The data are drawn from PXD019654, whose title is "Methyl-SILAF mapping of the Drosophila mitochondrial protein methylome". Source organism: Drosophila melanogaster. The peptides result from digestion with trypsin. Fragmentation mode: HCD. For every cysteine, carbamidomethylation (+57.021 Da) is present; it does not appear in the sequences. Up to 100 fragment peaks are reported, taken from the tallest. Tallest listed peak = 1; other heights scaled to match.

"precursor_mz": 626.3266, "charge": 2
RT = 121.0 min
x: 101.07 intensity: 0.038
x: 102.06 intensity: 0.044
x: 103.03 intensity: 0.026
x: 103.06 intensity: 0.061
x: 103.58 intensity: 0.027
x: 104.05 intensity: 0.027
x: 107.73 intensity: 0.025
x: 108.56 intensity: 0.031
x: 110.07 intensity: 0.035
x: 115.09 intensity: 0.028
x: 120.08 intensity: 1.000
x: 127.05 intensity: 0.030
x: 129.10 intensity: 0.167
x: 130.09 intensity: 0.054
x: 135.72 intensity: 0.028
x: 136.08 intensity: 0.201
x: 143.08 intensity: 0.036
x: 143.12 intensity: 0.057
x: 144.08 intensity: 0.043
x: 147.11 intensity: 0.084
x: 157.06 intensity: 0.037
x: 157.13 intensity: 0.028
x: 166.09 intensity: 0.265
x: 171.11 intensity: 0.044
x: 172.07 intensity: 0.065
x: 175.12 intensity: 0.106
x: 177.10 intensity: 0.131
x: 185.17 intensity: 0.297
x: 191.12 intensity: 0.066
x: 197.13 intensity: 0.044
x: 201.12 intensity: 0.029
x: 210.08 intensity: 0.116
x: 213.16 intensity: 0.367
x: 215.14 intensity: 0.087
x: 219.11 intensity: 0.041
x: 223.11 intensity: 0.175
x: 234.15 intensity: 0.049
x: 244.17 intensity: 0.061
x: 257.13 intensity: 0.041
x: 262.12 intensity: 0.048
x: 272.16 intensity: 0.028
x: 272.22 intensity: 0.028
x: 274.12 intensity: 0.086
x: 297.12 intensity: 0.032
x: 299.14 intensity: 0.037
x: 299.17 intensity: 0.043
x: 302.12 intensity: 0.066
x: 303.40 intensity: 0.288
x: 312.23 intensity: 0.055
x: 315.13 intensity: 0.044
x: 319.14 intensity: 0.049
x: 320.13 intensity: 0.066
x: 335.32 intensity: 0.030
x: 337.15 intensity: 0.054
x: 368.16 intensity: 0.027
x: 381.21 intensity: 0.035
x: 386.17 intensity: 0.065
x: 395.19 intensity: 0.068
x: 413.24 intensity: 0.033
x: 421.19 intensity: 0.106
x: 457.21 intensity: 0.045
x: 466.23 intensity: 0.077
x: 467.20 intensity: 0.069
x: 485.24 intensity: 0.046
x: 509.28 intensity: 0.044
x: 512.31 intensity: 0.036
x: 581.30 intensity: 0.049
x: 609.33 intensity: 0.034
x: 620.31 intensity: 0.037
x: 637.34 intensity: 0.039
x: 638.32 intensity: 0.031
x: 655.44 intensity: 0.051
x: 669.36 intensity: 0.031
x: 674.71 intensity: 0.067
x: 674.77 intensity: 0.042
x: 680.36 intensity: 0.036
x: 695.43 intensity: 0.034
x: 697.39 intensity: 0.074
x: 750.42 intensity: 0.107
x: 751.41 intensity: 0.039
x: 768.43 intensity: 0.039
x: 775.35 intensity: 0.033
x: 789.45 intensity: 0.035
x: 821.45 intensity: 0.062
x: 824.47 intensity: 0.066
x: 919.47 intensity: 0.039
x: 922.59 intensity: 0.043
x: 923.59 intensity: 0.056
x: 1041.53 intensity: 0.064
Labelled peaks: 120.08 [immonium F], 213.16 [b2], 185.17 [a2], 166.09 [y1], 223.11 [y2], 750.42 [b8-18], 697.39 [b7], 467.20 [y4-17], 320.13 [y3-17], 386.17 [AENA internal], 312.23 [b3], 337.15 [y3], 319.14 [y3-18], 102.06 [immonium E], 315.13 [AEN internal], 257.13 [NAA internal], 768.43 [b8], 512.31 [b5], 680.36 [b7-17], 609.33 [b6-17], 413.24 [LVAE internal], 297.12 [AEN-18 internal]
Call: VLVAENAAFNGF, probability 0.99
Modifications: none | Precursor error: +7.3 ppm | Intensity explained: 44% | From protein: LD07532p (wal, Q7KLW5) | Precursor neutral mass: 1250.639 Da | Residues the ladder does not order: V1-L2, A4-E5, N6-A7